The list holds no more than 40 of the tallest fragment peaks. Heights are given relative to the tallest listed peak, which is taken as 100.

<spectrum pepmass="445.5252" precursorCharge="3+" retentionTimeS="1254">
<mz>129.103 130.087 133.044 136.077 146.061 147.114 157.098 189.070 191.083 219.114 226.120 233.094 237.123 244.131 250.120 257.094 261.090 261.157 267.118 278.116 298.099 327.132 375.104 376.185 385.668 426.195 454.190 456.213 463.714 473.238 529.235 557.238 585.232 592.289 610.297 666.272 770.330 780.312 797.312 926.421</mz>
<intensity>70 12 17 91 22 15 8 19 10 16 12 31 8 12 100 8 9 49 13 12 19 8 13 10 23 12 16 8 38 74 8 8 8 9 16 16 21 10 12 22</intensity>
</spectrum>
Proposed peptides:
* NYMGVC(+57.02)HPDNK [0.99]
Chemical formula: C55H83N17O18S2
Calculated monoisotopic mass: 1333.5543 Da
Explained intensity: 80%
Protein: Lon protease homolog, mitochondrial (LOC113493795, A0A7E5VH18)
Residues: 825-835
Taxon: Trichoplusia ni
Residues whose order the peaks leave open: N1-Y2, G4-V5
Annotated peaks: 147.11: y1 | 261.16: y2 | 376.19: y3 | 473.24: y4 | 237.12: y4++ | 610.30: y5 | 770.33: y6 | 385.67: y6++ | 926.42: y8 | 463.71: y8++ | 529.24: y9++ | 278.12: b2 | 129.10: y1-H2O | 130.09: y1-NH3 | 244.13: y2-NH3 | 456.21: y4-NH3 | 592.29: y5-H2O | 426.20: y7-H2O++ | 261.09: b2-NH3 | 250.12: a2 | 157.10: GV internal | 189.07: MG internal | 298.10: C(+57.02)H internal | 327.13: PDN internal | 454.19: GVC(+57.02)H internal | 133.04: imm(C(cam)) | 136.08: imm(Y)

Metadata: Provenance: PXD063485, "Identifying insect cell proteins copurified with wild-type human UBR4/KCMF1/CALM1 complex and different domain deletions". Source organism: Trichoplusia ni. The sample: strain: High Five cells; material: purified recombinant human UBR4/KCMF1/CALM1 complex with copurified insect proteins; extract: HisTrap affinity and size-exclusion purification. Digestion was done with trypsin. Instrument: Orbitrap Exploris 480 (fragmentation by HCD).